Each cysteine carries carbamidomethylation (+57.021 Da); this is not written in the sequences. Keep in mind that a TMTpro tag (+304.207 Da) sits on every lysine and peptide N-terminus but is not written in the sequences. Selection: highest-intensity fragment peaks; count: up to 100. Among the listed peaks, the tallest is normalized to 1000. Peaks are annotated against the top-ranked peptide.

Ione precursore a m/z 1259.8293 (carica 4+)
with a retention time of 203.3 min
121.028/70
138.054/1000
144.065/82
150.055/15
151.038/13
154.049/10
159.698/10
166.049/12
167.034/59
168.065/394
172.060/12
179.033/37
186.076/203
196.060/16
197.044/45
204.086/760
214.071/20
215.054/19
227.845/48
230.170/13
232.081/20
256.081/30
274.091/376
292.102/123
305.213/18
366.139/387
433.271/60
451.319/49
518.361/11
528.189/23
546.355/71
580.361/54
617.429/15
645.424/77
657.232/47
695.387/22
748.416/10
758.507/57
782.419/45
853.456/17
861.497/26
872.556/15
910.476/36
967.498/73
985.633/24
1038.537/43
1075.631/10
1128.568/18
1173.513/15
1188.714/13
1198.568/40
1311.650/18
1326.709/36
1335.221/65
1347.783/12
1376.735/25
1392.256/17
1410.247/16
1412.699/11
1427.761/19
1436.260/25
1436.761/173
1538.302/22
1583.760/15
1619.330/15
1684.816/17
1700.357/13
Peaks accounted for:
451.319  y1 +K
580.361  y2 +E
695.387  y3 +D
782.419  y4 +S
853.456  y5 +A
910.476  y6 +G
967.498  y7 +G
1038.537  y8 +A
1198.568  y9 +C
1311.650  y10 +L
1412.699  y11 +T
1583.760  y13 +GN
1684.816  y14 +T
433.271  b1 +Q
546.355  b2 +L
645.424  b3 +V
758.507  b4 +L
872.556  b5 +N
985.633  b6 +L
518.361  a2
617.429  a3
138.054  HexNAc fragment oxonium
144.065  HexNAc fragment oxonium
168.065  HexNAc-2H2O oxonium
186.076  HexNAc-H2O oxonium
204.086  HexNAc oxonium
274.091  NeuAc-H2O oxonium
292.102  NeuAc oxonium
366.139  HexHexNAc oxonium
528.189  Hex2HexNAc oxonium
657.232  HexHexNAcNeuAc oxonium
1335.221  Y0^2
1436.761  Y1^2
1538.302  Y2^2
1619.330  Y3^2
1700.357  Y4^2
305.213  tag ion
Proposed sequence: QLVLN(HexNAc4Hex6NeuAc2)LTGNTLCAGGASDEK (confidence 0.90)
Mass error: +5.5 ppm | Intensity explained: 87% | Cleavages seen: 18 of 19 | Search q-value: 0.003 | Organism: Homo sapiens | Observed mass: 5035.288 Da | Order not shown by the fragments: G8-N9

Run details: Sample from Homo sapiens. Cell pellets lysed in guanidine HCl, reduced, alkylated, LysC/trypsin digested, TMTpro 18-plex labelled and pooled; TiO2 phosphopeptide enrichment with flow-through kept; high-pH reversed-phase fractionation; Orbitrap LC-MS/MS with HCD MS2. The sample: method: TMTpro 18-plex, Orbitrap HCD MS2. Peptides were generated by digestion with trypsin. The peptide ions were fragmented by HCD.